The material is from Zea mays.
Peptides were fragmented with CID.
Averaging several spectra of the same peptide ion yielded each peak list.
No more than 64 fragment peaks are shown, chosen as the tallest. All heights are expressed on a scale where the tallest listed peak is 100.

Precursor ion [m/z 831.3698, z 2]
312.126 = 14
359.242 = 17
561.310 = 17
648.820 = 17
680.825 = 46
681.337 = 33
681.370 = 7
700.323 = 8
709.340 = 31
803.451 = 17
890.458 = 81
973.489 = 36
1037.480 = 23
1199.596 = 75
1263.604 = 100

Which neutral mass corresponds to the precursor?
M = (m/z − 1.00728) × 2 = 1660.725 Da.

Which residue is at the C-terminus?
R = arginine.

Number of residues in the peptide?
It contains 15 residues.

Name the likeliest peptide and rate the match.
DEGPPEM[Oxidation]SEISDAIR
Estimated confidence: confident

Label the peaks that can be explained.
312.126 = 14 none
359.242 = 17 y3
561.310 = 17 y5
648.820 = 17 y12-CH4SO++
680.825 = 46 y12++
681.337 = 33 y12++ isotope
681.370 = 7 none
700.323 = 8 y13-H2O++
709.340 = 31 y13++
803.451 = 17 y7
890.458 = 81 y8
973.489 = 36 y9-CH4SO
1037.480 = 23 y9
1199.596 = 75 y11-CH4SO
1263.604 = 100 y11

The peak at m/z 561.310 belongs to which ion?
m/z 561.310: y5, the last 5 residues (SDAIR), charge 1+.

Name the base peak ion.
The peak at m/z 1263.604 comes from y11, that is, the last 11 residues (PEMSEISDAIR), charge 1+.

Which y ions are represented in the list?
y3, y5, y7, y8, y9, y11, y12 and y13.